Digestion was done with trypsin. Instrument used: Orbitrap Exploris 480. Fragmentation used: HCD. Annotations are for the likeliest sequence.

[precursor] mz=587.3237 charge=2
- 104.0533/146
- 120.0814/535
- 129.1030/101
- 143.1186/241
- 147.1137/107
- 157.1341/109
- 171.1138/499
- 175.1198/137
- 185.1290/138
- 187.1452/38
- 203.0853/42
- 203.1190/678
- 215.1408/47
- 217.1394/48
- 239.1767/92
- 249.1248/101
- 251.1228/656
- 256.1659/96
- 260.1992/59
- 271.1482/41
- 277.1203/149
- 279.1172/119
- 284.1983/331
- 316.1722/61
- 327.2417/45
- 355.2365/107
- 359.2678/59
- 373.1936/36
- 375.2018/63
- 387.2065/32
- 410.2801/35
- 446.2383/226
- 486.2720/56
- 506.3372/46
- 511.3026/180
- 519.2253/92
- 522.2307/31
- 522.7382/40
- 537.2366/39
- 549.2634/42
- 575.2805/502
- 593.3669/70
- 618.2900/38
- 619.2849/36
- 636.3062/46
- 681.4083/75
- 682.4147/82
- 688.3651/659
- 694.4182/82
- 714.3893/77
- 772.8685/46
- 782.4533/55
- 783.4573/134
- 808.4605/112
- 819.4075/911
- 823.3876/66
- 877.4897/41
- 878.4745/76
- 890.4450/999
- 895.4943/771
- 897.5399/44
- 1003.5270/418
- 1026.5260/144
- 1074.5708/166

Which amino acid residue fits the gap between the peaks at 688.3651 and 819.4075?
The observed gap, 131.0424, agrees with the residue mass of methionine (M), 131.0405.

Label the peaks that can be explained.
y(1) at 175.1198; y(3) at 375.2018; y(4) at 446.2383; y(5) at 575.2805; y(6) at 688.3651; y(7) at 819.4075; y(8) at 890.4450; y(9) at 1003.5270; y(10) at 1074.5708; b(2) at 171.1138; b(3) at 284.1983; b(4) at 355.2365; b(5) at 486.2720; a(2) at 143.1186; a(4) at 327.2417; AL-CO internal at 157.1341; AL internal at 185.1290; AM internal at 203.0853; ALA internal at 256.1659; LAM internal at 316.1722; ALAM internal at 387.2065; immonium M at 104.0533

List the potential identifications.
VALAMIEAAER
Estimated probability: 99%
Apparently also in the isolation window: FMSNTSFVLK, charge 2, m/z 587.30; its peaks: y(1) at 147.1137; y(2) at 260.1992; b(2) at 279.1172; y(3) at 359.2678; y(4) at 506.3372; y(5) at 593.3669; y(6) at 694.4182; y(7) at 808.4605; y(8) at 895.4943